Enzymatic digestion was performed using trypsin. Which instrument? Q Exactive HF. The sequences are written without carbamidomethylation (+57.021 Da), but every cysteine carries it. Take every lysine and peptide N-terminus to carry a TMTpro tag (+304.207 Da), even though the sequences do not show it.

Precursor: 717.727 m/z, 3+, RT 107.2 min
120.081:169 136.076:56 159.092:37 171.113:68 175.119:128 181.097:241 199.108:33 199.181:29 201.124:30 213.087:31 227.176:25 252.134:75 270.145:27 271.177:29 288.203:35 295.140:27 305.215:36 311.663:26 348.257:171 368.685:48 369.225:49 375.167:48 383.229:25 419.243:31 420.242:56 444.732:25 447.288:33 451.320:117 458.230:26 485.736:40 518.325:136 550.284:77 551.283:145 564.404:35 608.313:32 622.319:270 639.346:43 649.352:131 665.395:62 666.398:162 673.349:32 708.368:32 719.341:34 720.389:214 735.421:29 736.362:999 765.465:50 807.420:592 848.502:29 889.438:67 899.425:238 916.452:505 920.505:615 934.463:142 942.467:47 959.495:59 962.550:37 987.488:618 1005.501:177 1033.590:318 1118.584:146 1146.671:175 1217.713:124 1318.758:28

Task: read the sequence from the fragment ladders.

The neutral mass calculated from the precursor m/z 717.727 and charge 3+ is 2150.159 Da.

y ions in order from the C-terminus, measured from water plus a proton (19.018):
y1 175.119: +156.101 = R
y2 288.203: +113.084 = L/I
y3 419.243: +131.040 = M
y4 550.284: +131.041 = M
y5 649.352: +99.068 = V
y6 720.389: +71.037 = A
y7 807.420: +87.031 = S
y8 920.505: +113.085 = L/I
y9 1033.590: +113.085 = L/I
y10 1146.671: +113.081 = L/I
y11 1217.713: +71.042 = A
y12 1318.758: +101.045 = T
How far from the last y ion to MH+? 832.41 = an unresolved gap

Reading from the N-terminal end, the b series starts at a proton (1.007):
b1 420.242: +419.235 = D with the terminal +304.21
b2 551.283: +131.041 = M
b3 622.319: +71.036 = A
b4 736.362: +114.043 = N
b6 934.463: +198.101 = a gap that could be P + T
b7 1005.501: +71.038 = A
b8 1118.584: +113.083 = L/I

Between the cleavages of b 736.362 and y 1318.758, by the precursor mass: 97.05 = P

Peptide match DMANPTALLLSAVMMLR; calc. mass 2150.159 Da. The mass differences alone cannot distinguish L from I.

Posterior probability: 99%
Identified fragments: internal AV at 171.11, y1 at 175.12, internal PT-H2O at 181.10, internal PT at 199.11, internal LL-CO at 199.18, internal LS at 201.12, internal LL at 227.18, internal PTA-H2O at 252.13, internal PTA at 270.15, y2-NH3 at 271.18, y2 at 288.20, whole tag at 305.22, internal PTAL at 383.23, y3 at 419.24, b1 at 420.24, y4 at 550.28, b2 at 551.28, b3 at 622.32, y5 at 649.35, a4 at 708.37, b4-NH3 at 719.34, y6 at 720.39, b4 at 736.36, y7 at 807.42, b6-H2O at 916.45, y8 at 920.51, b6 at 934.46, b7-H2O at 987.49, b7 at 1005.50, y9 at 1033.59, b8 at 1118.58, y10 at 1146.67, y11 at 1217.71, y12 at 1318.76